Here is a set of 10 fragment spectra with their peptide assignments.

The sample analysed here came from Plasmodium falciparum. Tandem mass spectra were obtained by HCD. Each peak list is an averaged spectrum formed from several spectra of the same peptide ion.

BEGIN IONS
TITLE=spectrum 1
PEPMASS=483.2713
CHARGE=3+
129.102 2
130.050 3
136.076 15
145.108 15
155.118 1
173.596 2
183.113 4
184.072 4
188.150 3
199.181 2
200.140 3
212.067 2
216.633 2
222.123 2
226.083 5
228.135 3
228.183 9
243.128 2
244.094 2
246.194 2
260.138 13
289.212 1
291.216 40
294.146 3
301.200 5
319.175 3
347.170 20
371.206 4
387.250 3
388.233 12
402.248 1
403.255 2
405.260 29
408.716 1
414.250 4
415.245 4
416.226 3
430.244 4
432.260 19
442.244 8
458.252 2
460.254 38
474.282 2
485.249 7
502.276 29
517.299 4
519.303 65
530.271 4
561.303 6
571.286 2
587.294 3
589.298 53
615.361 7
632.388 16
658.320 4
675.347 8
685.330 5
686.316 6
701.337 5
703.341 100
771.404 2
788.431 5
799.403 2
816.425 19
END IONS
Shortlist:
- [iTRAQ4plex]-DSLENLLNNK[iTRAQ4plex] | 0.99
PTMs: an iTRAQ 4-plex tag on the N-terminus and an iTRAQ 4-plex tag on K10 | Matched intensity: 82% | Cleavages seen: 9 of 9
Annotation:
intact tag: 145.108
int(NL-CO): 200.140
int(EN-H2O): 226.083
int(NL): 228.135
int(EN): 244.094
b1: 260.138
y1: 291.216
a2: 319.175
b2: 347.170
y2-H2O: 387.250
y2-NH3: 388.233
y2: 405.260
a3: 432.260
b3-H2O: 442.244
b3: 460.254
y3-NH3: 502.276
y3: 519.303
a4: 561.303
b4-H2O: 571.286
b4: 589.298
y4-NH3: 615.361
y4: 632.388
a5: 675.347
b5-H2O: 685.330
b5-NH3: 686.316
b5: 703.341
a6: 788.431
b6-NH3: 799.403
b6: 816.425

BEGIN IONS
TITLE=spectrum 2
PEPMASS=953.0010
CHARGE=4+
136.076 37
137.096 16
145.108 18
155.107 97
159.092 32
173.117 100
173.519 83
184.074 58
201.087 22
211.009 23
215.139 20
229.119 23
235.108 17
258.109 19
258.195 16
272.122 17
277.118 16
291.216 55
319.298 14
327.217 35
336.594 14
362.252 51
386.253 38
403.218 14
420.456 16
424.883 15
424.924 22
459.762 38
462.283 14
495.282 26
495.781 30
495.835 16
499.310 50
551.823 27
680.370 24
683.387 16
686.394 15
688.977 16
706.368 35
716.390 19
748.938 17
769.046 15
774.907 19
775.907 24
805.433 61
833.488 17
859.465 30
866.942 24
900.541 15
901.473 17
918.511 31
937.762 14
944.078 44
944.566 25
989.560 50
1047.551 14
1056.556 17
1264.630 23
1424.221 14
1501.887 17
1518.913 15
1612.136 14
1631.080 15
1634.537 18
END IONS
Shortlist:
- [iTRAQ4plex]-FQSQAVLALQEAAEAYLVGLFEDTNLC[Carbamidomethyl]AIHAK[iTRAQ4plex] | 0.90
PTMs: an iTRAQ 4-plex tag on the N-terminus, carbamidomethylation on C27 and an iTRAQ 4-plex tag on K32 | Matched intensity: 30% | Cleavages seen: 8 of 31
Annotation:
imm(Y): 136.076
intact tag: 145.108
y2-NH3^2: 173.117
int(EAA): 272.122
y1: 291.216
y2: 362.252
y3: 499.310
b5: 706.368
b6: 805.433
y14^2: 866.942
b7: 918.511
b8: 989.560

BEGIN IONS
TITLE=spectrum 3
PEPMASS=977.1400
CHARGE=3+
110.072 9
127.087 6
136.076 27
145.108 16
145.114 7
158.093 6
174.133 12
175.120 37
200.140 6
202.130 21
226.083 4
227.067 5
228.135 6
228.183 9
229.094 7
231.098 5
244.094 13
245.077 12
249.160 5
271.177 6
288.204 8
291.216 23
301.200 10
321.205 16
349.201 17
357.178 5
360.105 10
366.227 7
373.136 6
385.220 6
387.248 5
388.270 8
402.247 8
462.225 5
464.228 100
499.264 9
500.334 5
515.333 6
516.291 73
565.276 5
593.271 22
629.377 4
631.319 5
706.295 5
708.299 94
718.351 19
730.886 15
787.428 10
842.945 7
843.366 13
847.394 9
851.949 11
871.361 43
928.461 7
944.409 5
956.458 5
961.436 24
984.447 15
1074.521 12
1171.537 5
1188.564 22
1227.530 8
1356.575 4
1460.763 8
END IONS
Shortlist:
- [iTRAQ4plex]-GFDEDYIQDEIK[iTRAQ4plex]NINESDNNIR | 0.99
PTMs: an iTRAQ 4-plex tag on the N-terminus and an iTRAQ 4-plex tag on K12 | Matched intensity: 87% | Cleavages seen: 20 of 21
Annotation:
imm(Y): 136.076
intact tag: 145.108
y1-NH3: 158.093
y1: 175.120
int(NI-CO): 200.140
b1: 202.130
int(DE-H2O): 227.067
int(NI): 228.135
int(NN): 229.094
int(QD): 244.094
int(DE): 245.077
y2-NH3: 271.177
y2: 288.204
a2: 321.205
b2: 349.201
int(IQD): 357.178
int(DED): 360.105
int(QDE): 373.136
y3-NH3: 385.220
int(K[iTRAQ4plex]N): 387.248
y3: 402.247
b3: 464.228
y4-NH3: 499.264
int(IK[iTRAQ4plex]N): 500.334
int(EIK[iTRAQ4plex]): 515.333
y4: 516.291
a4: 565.276
b4: 593.271
int(EIK[iTRAQ4plex]N): 629.377
y5: 631.319
b5: 708.299
y6: 718.351
y11^2: 730.886
y12^2: 787.428
y13-H2O^2: 842.945
a6: 843.366
y7: 847.394
y13^2: 851.949
b6: 871.361
b13^2: 928.461
y8-NH3: 944.409
a7: 956.458
y8: 961.436
b7: 984.447
y9: 1074.521
y10-NH3: 1171.537
y10: 1188.564
b9: 1227.530
b10: 1356.575
y11: 1460.763

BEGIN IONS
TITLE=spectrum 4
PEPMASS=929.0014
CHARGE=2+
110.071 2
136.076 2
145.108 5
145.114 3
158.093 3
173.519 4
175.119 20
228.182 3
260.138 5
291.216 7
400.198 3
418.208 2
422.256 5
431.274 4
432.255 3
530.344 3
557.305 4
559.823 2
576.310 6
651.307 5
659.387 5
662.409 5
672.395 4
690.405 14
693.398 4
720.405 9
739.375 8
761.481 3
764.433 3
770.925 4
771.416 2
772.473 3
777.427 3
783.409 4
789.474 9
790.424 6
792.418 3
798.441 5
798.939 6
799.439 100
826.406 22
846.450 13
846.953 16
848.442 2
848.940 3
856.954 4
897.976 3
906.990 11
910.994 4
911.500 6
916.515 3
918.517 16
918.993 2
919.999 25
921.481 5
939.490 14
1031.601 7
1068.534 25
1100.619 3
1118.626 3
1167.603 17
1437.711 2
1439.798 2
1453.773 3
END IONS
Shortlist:
- [iTRAQ4plex]-DGTK[iTRAQ4plex]VEISYGSGTVR | 0.99
PTMs: an iTRAQ 4-plex tag on the N-terminus and an iTRAQ 4-plex tag on K4 | Matched intensity: 72% | Cleavages seen: 12 of 14 | Species: Plasmodium falciparum
Annotation:
imm(Y): 136.076
intact tag: 145.108
y1-NH3: 158.093
y1: 175.119
b1: 260.138
b3-H2O: 400.198
b3: 418.208
int(GTK[iTRAQ4plex]): 431.274
y4: 432.255
int(GTK[iTRAQ4plex]V): 530.344
b8^2: 559.823
y6: 576.310
a4: 662.409
b4-H2O: 672.395
b4: 690.405
y12^2: 720.405
y7: 739.375
a5: 761.481
y13^2: 770.925
y13^2 isotope: 771.416
b13-H2O^2: 783.409
b5: 789.474
b13^2: 792.418
y14^2: 799.439
y8: 826.406
b6: 918.517
parent-H2O^2: 919.999
y9-H2O: 921.481
y9: 939.490
b7: 1031.601
y10: 1068.534
b8-H2O: 1100.619
b8: 1118.626
y11: 1167.603
y12: 1439.798

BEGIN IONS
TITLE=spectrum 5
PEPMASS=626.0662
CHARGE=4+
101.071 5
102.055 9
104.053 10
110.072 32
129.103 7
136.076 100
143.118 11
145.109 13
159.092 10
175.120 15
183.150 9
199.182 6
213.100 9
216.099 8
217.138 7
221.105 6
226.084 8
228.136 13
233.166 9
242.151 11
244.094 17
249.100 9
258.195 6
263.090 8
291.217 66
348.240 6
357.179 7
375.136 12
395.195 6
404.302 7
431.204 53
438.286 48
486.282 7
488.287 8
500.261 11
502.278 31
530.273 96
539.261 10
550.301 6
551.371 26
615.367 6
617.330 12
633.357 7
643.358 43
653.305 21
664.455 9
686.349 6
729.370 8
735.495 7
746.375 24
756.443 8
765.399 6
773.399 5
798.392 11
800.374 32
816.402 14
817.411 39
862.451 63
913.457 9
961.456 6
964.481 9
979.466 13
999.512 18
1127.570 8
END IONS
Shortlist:
- [iTRAQ4plex]-DGNVLLNEMMIQHPTASMLSR | 0.99
PTMs: an iTRAQ 4-plex tag on the N-terminus | Matched intensity: 40% | Cleavages seen: 11 of 20
Annotation:
imm(Q): 101.071
imm(E): 102.055
imm(M): 104.053
imm(H): 110.072
intact tag: 145.109
y1: 175.120
int(LNE): 357.179
int(NEM): 375.136
b3: 431.204
y9^2: 500.261
a4: 502.278
b4: 530.273
a5: 615.367
b5: 643.358
y12^2: 686.349
b6: 756.443
y7: 765.399
y14^2: 816.402
y8: 862.451
y10: 1127.570

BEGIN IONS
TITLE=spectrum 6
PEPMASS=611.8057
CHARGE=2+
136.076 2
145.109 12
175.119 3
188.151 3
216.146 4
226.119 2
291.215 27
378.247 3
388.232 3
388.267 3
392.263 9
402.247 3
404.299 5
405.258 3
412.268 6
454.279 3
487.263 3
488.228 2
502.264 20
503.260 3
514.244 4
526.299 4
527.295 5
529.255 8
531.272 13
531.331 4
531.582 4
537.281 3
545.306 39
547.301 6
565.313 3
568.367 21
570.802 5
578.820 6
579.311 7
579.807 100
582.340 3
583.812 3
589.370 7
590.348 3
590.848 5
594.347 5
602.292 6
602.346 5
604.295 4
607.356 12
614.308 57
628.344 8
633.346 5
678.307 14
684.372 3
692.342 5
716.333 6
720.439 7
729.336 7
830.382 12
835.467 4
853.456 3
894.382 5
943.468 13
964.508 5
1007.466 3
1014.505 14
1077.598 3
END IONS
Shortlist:
- [iTRAQ4plex]-ALTDM[Oxidation]PQMR | 0.99
PTMs: an iTRAQ 4-plex tag on the N-terminus and oxidation on M5 | Matched intensity: 55% | Cleavages seen: 5 of 8
Annotation:
intact tag: 145.109
y1: 175.119
a1: 188.151
b1: 216.146
b3-H2O: 412.268
y4-NH3: 514.244
b4-H2O: 527.295
y4: 531.272
b4: 545.306
parent-CH4SO^2: 579.807
y5-CH4SO: 614.308
b5-CH4SO: 628.344
y5: 678.307
b5: 692.342
y6-CH4SO: 729.336
y7-CH4SO: 830.382
b7-CH4SO: 853.456
y7: 894.382
y8-CH4SO: 943.468
y8: 1007.466

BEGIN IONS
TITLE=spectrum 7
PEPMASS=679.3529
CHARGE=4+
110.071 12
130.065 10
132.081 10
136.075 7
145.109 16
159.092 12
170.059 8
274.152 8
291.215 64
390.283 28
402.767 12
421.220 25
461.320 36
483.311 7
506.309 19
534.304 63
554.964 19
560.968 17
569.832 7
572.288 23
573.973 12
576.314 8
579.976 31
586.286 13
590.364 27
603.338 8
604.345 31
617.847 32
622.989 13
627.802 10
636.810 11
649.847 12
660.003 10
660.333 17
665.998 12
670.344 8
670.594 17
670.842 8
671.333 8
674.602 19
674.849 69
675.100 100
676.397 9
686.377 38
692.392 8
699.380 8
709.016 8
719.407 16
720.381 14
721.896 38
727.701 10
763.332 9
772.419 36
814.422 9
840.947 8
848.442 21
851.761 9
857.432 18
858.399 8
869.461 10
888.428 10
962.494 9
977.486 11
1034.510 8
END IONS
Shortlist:
- [iTRAQ4plex]-EFLWQEGHTAHK[iTRAQ4plex]NEEEAVK[iTRAQ4plex] | 0.99
PTMs: an iTRAQ 4-plex tag on the N-terminus, an iTRAQ 4-plex tag on K12 and an iTRAQ 4-plex tag on K19 | Matched intensity: 72% | Cleavages seen: 18 of 18 | Species: Plasmodium falciparum
Annotation:
imm(H): 110.071
intact tag: 145.109
imm(W): 159.092
b1: 274.152
y1: 291.215
y2: 390.283
b2: 421.220
y3: 461.320
a3: 506.309
b3: 534.304
y12^3: 560.968
y13^3: 579.976
b8^2: 586.286
y4: 590.364
y8^2: 617.847
b13^3: 622.989
b9-H2O^2: 627.802
b9^2: 636.810
b14^3: 665.998
parent-H2O^4: 674.849
parent-NH3^4: 675.100
y9^2: 686.377
a4: 692.392
b15^3: 709.016
y5: 719.407
b4: 720.381
y10^2: 721.896
y16^3: 727.701
y11^2: 772.419
y18^3: 814.422
y12^2: 840.947
b5: 848.442
y13^2: 869.461
y7: 962.494
b6: 977.486
b7: 1034.510

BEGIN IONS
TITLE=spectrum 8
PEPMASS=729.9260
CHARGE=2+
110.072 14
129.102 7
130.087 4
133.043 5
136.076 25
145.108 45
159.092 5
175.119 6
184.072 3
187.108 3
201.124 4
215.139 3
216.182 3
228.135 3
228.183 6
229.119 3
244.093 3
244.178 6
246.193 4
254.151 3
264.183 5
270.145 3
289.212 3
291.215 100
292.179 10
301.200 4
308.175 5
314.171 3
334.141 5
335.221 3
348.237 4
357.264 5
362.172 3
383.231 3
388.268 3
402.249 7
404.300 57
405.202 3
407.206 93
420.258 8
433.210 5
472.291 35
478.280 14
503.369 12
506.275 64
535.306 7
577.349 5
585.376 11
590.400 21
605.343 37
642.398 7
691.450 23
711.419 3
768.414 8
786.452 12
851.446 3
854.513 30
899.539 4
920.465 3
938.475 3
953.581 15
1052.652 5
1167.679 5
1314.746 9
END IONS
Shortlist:
- [iTRAQ4plex]-FDVVYTSVLK[iTRAQ4plex] | 0.99
PTMs: an iTRAQ 4-plex tag on the N-terminus and an iTRAQ 4-plex tag on K10 | Matched intensity: 71% | Cleavages seen: 9 of 9
Annotation:
imm(Y): 136.076
intact tag: 145.108
int(SV): 187.108
a1: 264.183
y1: 291.215
b1: 292.179
int(DVV): 314.171
y2: 404.300
b2: 407.206
a3: 478.280
y3: 503.369
b3: 506.275
a4: 577.349
y4: 590.400
b4: 605.343
y5: 691.450
b5: 768.414
b6-H2O: 851.446
y6: 854.513
b7-H2O: 938.475
y7: 953.581
y8: 1052.652
y9: 1167.679

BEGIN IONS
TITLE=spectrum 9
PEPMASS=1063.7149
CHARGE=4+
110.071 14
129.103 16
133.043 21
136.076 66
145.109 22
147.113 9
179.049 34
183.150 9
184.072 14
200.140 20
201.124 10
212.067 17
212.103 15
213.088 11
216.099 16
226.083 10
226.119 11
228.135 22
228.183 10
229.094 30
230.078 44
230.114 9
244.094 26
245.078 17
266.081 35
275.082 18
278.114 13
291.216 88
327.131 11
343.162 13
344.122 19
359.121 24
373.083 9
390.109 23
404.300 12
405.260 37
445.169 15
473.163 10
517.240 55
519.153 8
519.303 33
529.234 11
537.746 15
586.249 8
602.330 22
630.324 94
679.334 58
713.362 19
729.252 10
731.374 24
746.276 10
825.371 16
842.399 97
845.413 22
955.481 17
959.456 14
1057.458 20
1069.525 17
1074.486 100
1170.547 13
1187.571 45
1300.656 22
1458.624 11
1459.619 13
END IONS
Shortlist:
- [iTRAQ4plex]-EENITNNDIIC[Carbamidomethyl]NDENIYNDENIC[Carbamidomethyl]NDNIYC[Carbamidomethyl]NNK[iTRAQ4plex] | 0.99
PTMs: an iTRAQ 4-plex tag on the N-terminus, carbamidomethylation on C11, carbamidomethylation on C23, carbamidomethylation on C29 and an iTRAQ 4-plex tag on K32 | Matched intensity: 81% | Cleavages seen: 16 of 31
Annotation:
imm(C(cam)): 133.043
imm(Y): 136.076
intact tag: 145.109
int(NI-CO): 200.140
int(TN): 216.099
int(EN-H2O): 226.083
int(NI): 228.135
int(NN): 229.094
int(ND): 230.078
int(EN): 244.094
int(DE): 245.078
int(C[Carbamidomethyl]N): 275.082
int(YN): 278.114
y1: 291.216
int(NDI): 343.162
int(NND): 344.122
int(NDE): 359.121
int(C[Carbamidomethyl]ND): 390.109
y2: 405.260
int(TNND): 445.169
int(NDEN): 473.163
b3: 517.240
int(C[Carbamidomethyl]NDE): 519.153
y3: 519.303
a4: 602.330
b4: 630.324
y4: 679.334
b5-H2O: 713.362
b5: 731.374
y5-NH3: 825.371
y5: 842.399
b6: 845.413
y6: 955.481
b7: 959.456
b8-NH3: 1057.458
y7: 1069.525
b8: 1074.486
b9-NH3: 1170.547
b9: 1187.571
b10: 1300.656
y10: 1458.624
y10 isotope: 1459.619

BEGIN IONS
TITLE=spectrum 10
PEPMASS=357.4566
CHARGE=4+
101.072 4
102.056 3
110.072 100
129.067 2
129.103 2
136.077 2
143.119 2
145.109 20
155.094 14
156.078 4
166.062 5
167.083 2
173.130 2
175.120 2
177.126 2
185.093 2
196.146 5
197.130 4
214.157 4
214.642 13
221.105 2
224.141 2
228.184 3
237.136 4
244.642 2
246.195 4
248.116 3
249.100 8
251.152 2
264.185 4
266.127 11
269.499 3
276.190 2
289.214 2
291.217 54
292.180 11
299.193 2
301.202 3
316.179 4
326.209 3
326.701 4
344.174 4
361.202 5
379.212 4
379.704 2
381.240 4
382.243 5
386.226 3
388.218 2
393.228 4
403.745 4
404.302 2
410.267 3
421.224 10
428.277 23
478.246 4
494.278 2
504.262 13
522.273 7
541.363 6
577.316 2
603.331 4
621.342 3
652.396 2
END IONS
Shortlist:
- [iTRAQ4plex]-FETVHQIHK[iTRAQ4plex] | 0.99
PTMs: an iTRAQ 4-plex tag on the N-terminus and an iTRAQ 4-plex tag on K9 | Matched intensity: 72% | Cleavages seen: 8 of 8
Annotation:
imm(Q): 101.072
imm(E): 102.056
imm(H): 110.072
intact tag: 145.109
y2^2: 214.642
int(VH): 237.136
int(IH): 251.152
a1: 264.185
int(HQ): 266.127
y5^3: 269.499
y1: 291.217
b1: 292.180
y4-NH3^2: 326.701
int(HQI): 379.212
b5^2: 379.704
a2: 393.228
y5^2: 403.745
y2-H2O: 410.267
b2: 421.224
y2: 428.277
a3: 494.278
b3-H2O: 504.262
b3: 522.273
y3: 541.363
b4-H2O: 603.331
b4: 621.342
y4-NH3: 652.396